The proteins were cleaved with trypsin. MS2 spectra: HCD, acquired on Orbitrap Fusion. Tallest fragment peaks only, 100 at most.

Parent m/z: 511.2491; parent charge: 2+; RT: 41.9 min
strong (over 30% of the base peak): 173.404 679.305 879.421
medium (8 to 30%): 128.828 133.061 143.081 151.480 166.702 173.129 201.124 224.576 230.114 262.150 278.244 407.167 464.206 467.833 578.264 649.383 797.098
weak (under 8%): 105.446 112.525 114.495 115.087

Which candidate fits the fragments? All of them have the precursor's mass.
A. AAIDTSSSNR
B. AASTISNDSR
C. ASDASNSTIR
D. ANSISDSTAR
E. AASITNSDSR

AASITNSDSR, candidate E. Ion types: b and y; matched: 2 for A, 5 for B, 0 for C, 0 for D and 7 for E.

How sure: confident, 99%
Interpreted peaks: 115.09 a2, 143.08 b2, 173.13 internal-SI-CO, 201.12 internal-SI, 230.11 b3, 262.15 y2, 464.21 y4, 578.26 y5, 679.31 y6, 879.42 y8